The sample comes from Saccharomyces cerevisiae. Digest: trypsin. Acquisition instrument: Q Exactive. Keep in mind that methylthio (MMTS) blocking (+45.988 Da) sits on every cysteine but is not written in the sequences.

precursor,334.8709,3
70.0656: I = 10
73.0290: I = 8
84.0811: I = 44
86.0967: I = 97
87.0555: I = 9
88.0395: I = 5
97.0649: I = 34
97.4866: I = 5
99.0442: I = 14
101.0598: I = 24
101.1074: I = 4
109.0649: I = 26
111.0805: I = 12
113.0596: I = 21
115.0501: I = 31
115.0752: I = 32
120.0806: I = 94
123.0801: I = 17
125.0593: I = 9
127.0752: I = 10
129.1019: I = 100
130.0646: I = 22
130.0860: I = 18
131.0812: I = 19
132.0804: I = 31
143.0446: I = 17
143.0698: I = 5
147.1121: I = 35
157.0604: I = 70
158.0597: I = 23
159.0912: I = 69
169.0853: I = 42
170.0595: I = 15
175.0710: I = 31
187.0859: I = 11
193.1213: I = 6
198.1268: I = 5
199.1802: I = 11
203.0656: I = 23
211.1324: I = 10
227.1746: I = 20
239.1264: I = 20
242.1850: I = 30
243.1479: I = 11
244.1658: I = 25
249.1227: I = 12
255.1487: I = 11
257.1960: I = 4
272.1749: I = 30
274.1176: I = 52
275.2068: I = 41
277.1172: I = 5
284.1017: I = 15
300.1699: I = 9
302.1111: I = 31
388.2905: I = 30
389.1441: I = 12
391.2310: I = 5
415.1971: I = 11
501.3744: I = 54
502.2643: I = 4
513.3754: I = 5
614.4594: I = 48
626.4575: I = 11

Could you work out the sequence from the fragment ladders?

The 3+ precursor at m/z 334.8709 corresponds to a neutral mass of 1001.591 Da.

Stepping through the y ions from the C-terminus, beginning from water plus a proton (19.018):
y1 147.1121: +128.0943 = K
y2 275.2068: +128.0947 = K
y3 388.2905: +113.0837 = L/I
y4 501.3744: +113.0839 = L/I
y5 614.4594: +113.0850 = L/I
What remains between the final y ion and the whole peptide (MH+)? 388.14 = a gap of unknown composition

Series: b; read from: N-terminus; start: a proton (1.007):
b2 203.0656: +202.0583 = a gap that fits A + M, or D + S (order open)
b3 389.1441: +186.0785 = W

What the steps support is <202.0583>WLLLKK; they leave the rest open. L is written for L/I.

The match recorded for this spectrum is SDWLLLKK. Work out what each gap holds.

SD weighs 202.059, for the gap of 202.0583.
The whole peptide comes to 1001.591 Da, against 1001.591 measured.

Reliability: very strong, 99%
Fragment ions:
84.0811	K-NH3 immonium
86.0967	L/I immonium
88.0395	D immonium
101.1074	K immonium
129.1019	y1-H2O+
130.0860	y1-NH3+
147.1121	y1+
159.0912	W immonium
175.0710	a2+
203.0656	b2+
257.1960	y2-H2O+
275.2068	y2+
388.2905	y3+
389.1441	b3+
415.1971	internal DWL
501.3744	y4+
614.4594	y5+